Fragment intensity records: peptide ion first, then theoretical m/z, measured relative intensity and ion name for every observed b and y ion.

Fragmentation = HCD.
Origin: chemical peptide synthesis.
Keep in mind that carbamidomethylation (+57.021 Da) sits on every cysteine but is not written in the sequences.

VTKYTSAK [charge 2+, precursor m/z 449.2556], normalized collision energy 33
147.11 (34) y1
201.12 (16) b2
218.15 (11) y2
305.18 (22) y3
340.68 (13) b6++
349.20 (17) y6++
399.72 (34) y7++
406.23 (34) y4
492.28 (4) b4
569.29 (100) y5
593.33 (2) b5
680.36 (5) b6
697.39 (63) y6
751.40 (3) b7
798.44 (55) y7

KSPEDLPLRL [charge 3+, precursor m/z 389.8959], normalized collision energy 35
132.10 (3) y1
157.10 (1) b3++
216.13 (4) b2
249.67 (26) y4++
288.20 (12) y2
313.19 (2) b3
401.29 (27) y3
442.23 (5) b4
498.34 (100) y4
557.26 (37) b5
611.42 (2) y5
726.45 (1) y6

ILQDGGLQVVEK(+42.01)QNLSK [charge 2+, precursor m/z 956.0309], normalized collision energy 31
147.11 (8) y1
227.18 (24) b2
234.14 (22) y2
347.23 (10) y3
355.23 (15) b3
461.27 (28) y4
470.26 (8) b4
527.28 (5) b5
584.30 (15) b6
589.33 (24) y5
697.39 (12) b7
759.44 (43) y6
825.45 (15) b8
842.95 (3) y15++
888.48 (78) y7
924.51 (11) b9
987.55 (100) y8
1086.62 (64) y9
1214.67 (52) y10
1327.76 (14) y11
1384.78 (20) y12
1441.80 (26) y13
1556.83 (34) y14
1684.89 (5) y15

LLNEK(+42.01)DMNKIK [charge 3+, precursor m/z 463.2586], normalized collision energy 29
147.11 (20) y1
227.18 (14) b2
260.20 (9) y2
341.22 (1) b3
388.29 (5) y3
459.76 (12) y7++
502.33 (6) y4
524.28 (13) y8++
564.79 (3) b9++
581.30 (100) y9++
633.38 (11) y5
637.84 (52) y10++
748.40 (22) y6
755.39 (2) b6
918.51 (18) y7
1047.55 (7) y8
1128.57 (3) b9

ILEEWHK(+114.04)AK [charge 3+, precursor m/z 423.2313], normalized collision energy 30
147.11 (22) y1
218.15 (26) y2
227.18 (16) b2
299.18 (23) y4++
356.22 (1) b3
392.22 (39) y5++
456.74 (25) y6++
460.29 (83) y3
521.26 (72) y7++
577.80 (100) y8++
597.35 (80) y4
783.43 (36) y5
912.47 (30) y6
1041.51 (9) y7

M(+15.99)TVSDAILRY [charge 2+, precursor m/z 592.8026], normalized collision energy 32
182.08 (3) y1
249.09 (38) b2
338.18 (8) y2
348.16 (13) b3
451.27 (13) y3
502.27 (2) b9++
550.22 (1) b5
564.35 (13) y4
635.39 (34) y5
750.41 (24) y6
837.45 (100) y7
847.42 (2) b8
936.51 (51) y8
1037.56 (13) y9

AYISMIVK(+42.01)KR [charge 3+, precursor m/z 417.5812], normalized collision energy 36
175.12 (30) y1
235.11 (13) b2
286.70 (8) y4++
303.21 (11) y2
343.24 (15) y5++
408.76 (11) y6++
452.28 (23) y7++
473.32 (45) y3
508.82 (4) y8++
572.39 (100) y4
685.47 (76) y5
816.51 (33) y6
903.54 (71) y7

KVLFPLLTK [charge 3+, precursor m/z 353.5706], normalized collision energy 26
147.11 (32) y1
228.17 (2) b2
248.16 (53) y2
286.19 (34) y5++
293.19 (2) b5++
341.25 (36) b3
361.24 (69) y3
474.33 (38) y4
488.32 (100) b4
571.38 (36) y5
585.38 (16) b5
698.46 (5) b6

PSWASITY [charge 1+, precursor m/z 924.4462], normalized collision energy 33
182.08 (6) y1
185.09 (33) b2
283.13 (24) y2
371.17 (94) b3
442.21 (100) b4
483.24 (13) y4
529.24 (79) b5
642.32 (13) b6
743.37 (13) b7

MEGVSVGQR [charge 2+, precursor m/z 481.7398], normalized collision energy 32
175.12 (7) y1
261.09 (29) b2
318.11 (25) b3
360.20 (17) y3
417.18 (1) b4
459.27 (10) y4
546.30 (66) y5
645.37 (9) y6
702.39 (100) y7
831.43 (34) y8